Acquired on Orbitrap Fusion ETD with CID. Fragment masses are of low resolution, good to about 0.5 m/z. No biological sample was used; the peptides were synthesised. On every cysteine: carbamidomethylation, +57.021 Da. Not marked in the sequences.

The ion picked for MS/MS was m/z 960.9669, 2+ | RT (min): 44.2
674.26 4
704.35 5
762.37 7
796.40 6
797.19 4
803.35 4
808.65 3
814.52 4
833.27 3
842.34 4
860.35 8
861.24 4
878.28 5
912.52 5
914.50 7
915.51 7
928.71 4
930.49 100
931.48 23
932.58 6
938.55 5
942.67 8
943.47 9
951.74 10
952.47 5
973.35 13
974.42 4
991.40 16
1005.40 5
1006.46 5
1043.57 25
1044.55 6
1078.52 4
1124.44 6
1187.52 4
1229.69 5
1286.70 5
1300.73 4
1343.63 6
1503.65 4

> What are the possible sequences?
WSGSCGGWLPAGSTSGLLK
Est. probability: 0.99

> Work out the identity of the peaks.
674.26 b7-H2O
762.37 y8
860.35 b8-H2O
878.28 b8
912.52 y10-H2O
930.49 y10
931.48 y10 13C
951.74 precursor-H2O++
973.35 b9-H2O
974.42 b9-H2O 13C
991.40 b9
1043.57 y11
1044.55 y11 13C
1229.69 y12
1286.70 y13
1343.63 y14
1503.65 y15

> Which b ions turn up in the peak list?
b8 and b9.